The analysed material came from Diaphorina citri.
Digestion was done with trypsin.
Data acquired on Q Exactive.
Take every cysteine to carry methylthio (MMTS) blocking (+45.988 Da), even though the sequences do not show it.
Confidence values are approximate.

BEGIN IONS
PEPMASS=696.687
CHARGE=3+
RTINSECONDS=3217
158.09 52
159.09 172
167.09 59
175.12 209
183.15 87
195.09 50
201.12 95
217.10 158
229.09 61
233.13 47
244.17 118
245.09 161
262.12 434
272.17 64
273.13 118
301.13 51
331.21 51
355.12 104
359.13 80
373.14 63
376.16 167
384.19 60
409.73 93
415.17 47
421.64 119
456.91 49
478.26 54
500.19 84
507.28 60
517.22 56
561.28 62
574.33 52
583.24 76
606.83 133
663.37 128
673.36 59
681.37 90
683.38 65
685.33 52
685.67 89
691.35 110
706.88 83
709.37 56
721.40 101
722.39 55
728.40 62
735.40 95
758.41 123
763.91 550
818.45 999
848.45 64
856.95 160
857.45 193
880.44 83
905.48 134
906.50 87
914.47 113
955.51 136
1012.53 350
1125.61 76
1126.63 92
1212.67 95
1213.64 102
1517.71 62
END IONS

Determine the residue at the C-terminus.
It is arginine (R).

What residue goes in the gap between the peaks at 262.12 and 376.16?
The interval measures 114.04 and matches asparagine (N), residue mass 114.04.

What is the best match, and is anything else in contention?
- FNNWGGSLSIGHPFAATGVR | 0.99

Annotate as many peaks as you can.
175.12 y1 | 331.21 y3 | 574.33 y6 | 721.40 y7 | 818.45 y8 | 409.73 y8++ | 955.51 y9 | 478.26 y9++ | 1012.53 y10 | 1125.61 y11 | 1212.67 y12 | 606.83 y12++ | 663.37 y13++ | 706.88 y14++ | 735.40 y15++ | 763.91 y16++ | 856.95 y17++ | 262.12 b2 | 376.16 b3 | 158.09 y1-NH3 | 848.45 y17-NH3++ | 245.09 b2-NH3 | 359.13 b3-NH3 | 167.09 GH-CO internal | 195.09 GH internal | 201.12 SL internal | 229.09 NN internal | 273.13 NW-CO internal | 301.13 NW internal | 415.17 NNW internal | 159.09 immonium W | 857.45 y17++ M+1

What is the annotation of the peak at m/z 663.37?
m/z 663.37 corresponds to y13++, i.e. the last 13 residues (LSIGHPFAATGVR), charge 2+.